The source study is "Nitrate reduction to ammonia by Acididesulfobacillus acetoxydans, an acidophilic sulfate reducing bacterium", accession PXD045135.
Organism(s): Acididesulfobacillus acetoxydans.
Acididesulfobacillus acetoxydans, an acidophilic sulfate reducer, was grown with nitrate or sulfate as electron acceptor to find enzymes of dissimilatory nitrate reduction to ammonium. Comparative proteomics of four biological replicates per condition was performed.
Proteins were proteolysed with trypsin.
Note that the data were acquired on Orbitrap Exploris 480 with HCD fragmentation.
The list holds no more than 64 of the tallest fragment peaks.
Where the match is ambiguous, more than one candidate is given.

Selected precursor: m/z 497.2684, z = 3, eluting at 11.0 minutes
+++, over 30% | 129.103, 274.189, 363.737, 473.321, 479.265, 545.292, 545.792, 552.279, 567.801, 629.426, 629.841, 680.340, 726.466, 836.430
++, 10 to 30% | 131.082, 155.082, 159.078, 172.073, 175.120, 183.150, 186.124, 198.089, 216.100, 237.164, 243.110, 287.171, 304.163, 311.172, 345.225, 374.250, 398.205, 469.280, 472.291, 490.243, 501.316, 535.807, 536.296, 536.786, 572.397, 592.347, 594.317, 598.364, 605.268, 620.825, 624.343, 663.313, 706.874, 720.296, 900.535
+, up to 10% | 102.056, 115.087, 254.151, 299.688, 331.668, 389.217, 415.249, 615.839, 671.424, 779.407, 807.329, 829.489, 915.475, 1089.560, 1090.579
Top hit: GNALSM(+15.99)ASAAKPISR, probability 0.90
Calculated mass: 1488.7719 Da
Precursor mass error: +7.7 ppm
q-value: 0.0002
Organism: Acididesulfobacillus acetoxydans
Precursor neutral mass: 1488.783 Da
Residues the ladder does not order: G1-N2, S5-M6, S8-A9, A10-K11, P12-S14
Assigned peaks: b(2) 172.073 | y(1) 175.120 | b(3) 243.110 | y(8)(2+) 415.249 | y(4) 472.291 | y(11)-CH4SO(2+) 535.807 | y(11)(2+) 567.801 | y(12)-CH4SO(2+) 592.347 | y(12)-NH3(2+) 615.839 | y(12)(2+) 624.343 | y(6) 671.424 | y(8) 829.489 | y(9) 900.535
Likely interfering peptide: ASGVQYDVR (2+, m/z 497.75): b(2) 159.078 | b(3) 216.100 | y(2) 274.189 | y(3) 389.217 | y(4) 552.279 | y(5) 680.340 | y(6) 779.407 | y(7) 836.430